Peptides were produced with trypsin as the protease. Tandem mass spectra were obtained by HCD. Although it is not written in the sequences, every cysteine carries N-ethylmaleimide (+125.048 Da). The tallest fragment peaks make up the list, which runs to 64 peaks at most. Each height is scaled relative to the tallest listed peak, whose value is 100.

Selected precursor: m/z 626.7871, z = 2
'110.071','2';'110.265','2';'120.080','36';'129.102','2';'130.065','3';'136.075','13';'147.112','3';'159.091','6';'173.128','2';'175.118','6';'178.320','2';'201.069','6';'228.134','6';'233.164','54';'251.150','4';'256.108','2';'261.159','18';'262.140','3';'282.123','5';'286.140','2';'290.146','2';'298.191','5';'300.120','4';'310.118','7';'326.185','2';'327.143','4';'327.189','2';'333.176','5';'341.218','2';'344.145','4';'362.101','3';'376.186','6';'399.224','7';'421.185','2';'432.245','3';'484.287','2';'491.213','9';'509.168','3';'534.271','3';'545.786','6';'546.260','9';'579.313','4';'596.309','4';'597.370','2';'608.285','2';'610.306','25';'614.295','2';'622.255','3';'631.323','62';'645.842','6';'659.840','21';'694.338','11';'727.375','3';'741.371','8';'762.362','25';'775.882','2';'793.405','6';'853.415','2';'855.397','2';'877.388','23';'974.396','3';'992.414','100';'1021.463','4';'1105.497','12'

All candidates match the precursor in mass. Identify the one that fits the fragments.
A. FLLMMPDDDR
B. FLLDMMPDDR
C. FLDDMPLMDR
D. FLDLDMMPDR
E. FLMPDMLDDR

C (FLDDMPLMDR). Matches among the b and y ions: 5 for A, 5 for B, 13 for C, 7 for D and 5 for E.

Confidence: firm, 99%
Fragment annotation: 120.08 imm(F), 175.12 y1, 233.16 a2, 261.16 b2, 290.15 y2, 344.15 int(LDD), 362.10 int(DDM), 376.19 b3, 421.19 y3, 491.21 b4, 534.27 y4, 614.30 y5-NH3, 622.26 b5, 631.32 y5, 762.36 y6, 877.39 y7, 974.40 y8-H2O, 992.41 y8, 1105.50 y9
Another precursor seems to contribute: IRVDLPGHSDEVYCVDFVADK/4 at m/z 626.30, with 147.11 y1, 262.14 y2, 333.18 y3, 432.25 y4, 484.29 b4, 579.31 y5, 597.37 b5, 694.34 y6, 793.41 y7, 1021.46 y8